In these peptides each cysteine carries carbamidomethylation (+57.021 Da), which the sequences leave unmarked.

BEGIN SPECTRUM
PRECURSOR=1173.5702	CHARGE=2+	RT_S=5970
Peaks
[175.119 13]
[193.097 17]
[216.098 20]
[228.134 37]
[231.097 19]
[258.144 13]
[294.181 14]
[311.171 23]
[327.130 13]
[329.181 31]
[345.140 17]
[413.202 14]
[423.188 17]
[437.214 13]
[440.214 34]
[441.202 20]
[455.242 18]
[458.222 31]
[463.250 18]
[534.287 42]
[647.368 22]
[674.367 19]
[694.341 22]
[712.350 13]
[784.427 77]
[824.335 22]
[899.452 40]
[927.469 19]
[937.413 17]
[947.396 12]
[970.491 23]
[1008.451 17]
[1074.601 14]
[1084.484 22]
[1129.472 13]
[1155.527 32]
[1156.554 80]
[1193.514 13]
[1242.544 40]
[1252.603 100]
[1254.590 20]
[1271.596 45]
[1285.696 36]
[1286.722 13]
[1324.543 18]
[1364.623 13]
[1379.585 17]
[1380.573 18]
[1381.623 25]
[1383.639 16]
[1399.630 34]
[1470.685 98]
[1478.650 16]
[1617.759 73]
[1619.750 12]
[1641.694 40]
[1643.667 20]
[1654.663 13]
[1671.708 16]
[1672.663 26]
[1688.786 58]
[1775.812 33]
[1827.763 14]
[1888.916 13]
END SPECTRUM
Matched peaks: y4 (463.250) | y5 +A (534.287) | y6 +L (647.368) | y7 +H (784.427) | y8 +D (899.452) | y9 +A (970.491) | y10 +W (1156.554) | y11 +D (1271.596) | y13 +AQ (1470.685) | y14 +F (1617.759) | y15 +A (1688.786) | y16 +S (1775.812) | y17 +L (1888.916) | b2 +LN (228.134) | b3 +T (329.181) | b4 +E (458.222) | y2-NH3 (258.144) | b3-H2O (311.171) | b4-H2O (440.214) | b4-NH3 (441.202) | b7-NH3 (712.350) | int NT (216.098) | int TE (231.097) | int NTE-H2O (327.130) | int NTE (345.140) | int ADHL (437.214)
Ranking:
1. LNTELSAFAQDWADHLASTQK	99%
Modified residues: none
Backbone bonds with an ion: 15 of 20
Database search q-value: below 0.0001
Observed mass: 2345.126 Da

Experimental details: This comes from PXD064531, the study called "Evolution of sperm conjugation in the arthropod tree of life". Experimental condition: organism: Cuerna striata; material: spermatostyles (pooled from several males); extract: SDS-PAGE gel slice, in-gel tryptic digest; fraction: gel slice 3. Cleaved with trypsin. Acquired on Orbitrap Fusion Lumos.